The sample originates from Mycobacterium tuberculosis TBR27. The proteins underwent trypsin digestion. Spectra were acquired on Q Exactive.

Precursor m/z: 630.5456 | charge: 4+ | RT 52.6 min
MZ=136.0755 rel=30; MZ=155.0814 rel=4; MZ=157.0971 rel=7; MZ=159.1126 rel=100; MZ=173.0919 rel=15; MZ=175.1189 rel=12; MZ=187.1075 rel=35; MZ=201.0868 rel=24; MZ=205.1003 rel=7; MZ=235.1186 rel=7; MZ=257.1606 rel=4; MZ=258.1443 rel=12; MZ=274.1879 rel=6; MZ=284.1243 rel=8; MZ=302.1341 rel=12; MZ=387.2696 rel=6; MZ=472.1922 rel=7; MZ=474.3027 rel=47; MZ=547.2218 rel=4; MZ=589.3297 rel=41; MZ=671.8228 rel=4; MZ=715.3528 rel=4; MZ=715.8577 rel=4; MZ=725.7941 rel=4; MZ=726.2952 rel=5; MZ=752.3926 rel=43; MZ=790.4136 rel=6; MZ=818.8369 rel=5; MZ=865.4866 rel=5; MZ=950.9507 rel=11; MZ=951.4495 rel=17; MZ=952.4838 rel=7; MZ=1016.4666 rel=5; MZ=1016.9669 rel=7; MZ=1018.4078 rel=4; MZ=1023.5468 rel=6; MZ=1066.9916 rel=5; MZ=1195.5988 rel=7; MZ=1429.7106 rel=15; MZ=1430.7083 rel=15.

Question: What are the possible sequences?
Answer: SVAETMGNYHPHGDASIYDSLVR
ID confidence: 0.99

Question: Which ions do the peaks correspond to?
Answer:
imm Y 136.08
a2 159.11
int. AE-28 173.09
y1 175.12
b2 187.11
int. AE 201.09
int. HP 235.12
y2-17 257.16
b3 258.14
y2 274.19
int. AET-18 284.12
int. AET 302.13
y3 387.27
int. GNYH 472.19
y4 474.30
y5 589.33
y13^2+ 715.35
y13^2+ M+1 715.86
y6 752.39
b16-18^2+ 818.84
y7 865.49
y17^2+ 950.95
y17^2+ M+1 951.45
y18^2+ 1016.47
y18^2+ M+1 1016.97
y9 1023.55
y11 1195.60
y13 1429.71
y13 M+1 1430.71

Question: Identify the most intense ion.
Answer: The peak at m/z 159.1126 is assigned to a2, which represents the first 2 residues (SV), charge 1+, minus CO.

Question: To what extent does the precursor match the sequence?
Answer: The computed m/z is 630.5459; the error is therefore -0.6 ppm.